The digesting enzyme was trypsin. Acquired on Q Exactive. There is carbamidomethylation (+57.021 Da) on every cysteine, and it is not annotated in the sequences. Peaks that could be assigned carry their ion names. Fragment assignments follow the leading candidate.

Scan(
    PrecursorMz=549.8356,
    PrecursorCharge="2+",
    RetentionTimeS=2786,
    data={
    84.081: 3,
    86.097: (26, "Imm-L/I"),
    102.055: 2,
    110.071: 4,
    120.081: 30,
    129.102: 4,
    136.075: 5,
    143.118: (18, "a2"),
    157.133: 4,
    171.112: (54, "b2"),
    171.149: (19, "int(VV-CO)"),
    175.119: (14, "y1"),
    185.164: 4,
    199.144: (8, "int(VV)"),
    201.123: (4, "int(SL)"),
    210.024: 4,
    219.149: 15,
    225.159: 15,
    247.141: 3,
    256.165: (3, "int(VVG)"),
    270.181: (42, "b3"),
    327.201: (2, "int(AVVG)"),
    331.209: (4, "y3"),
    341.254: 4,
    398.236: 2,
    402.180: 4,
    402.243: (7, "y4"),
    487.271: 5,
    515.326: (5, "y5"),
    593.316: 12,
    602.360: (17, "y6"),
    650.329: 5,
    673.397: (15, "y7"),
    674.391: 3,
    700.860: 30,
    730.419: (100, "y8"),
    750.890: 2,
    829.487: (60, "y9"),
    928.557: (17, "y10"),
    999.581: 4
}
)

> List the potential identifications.
VAVVGASLAGVR
Chance of being right: 0.99

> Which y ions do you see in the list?
y1, y3, y4, y5, y6, y7, y8, y9 and y10.

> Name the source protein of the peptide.
Ferredoxin--NAD+ reductase (RAM_38860, A0A9R0UCP0), residues 4 to 15.

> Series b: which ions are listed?
b2 and b3.

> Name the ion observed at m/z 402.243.
At m/z 402.243: y4, corresponding to the last 4 residues (AGVR), charge 1+.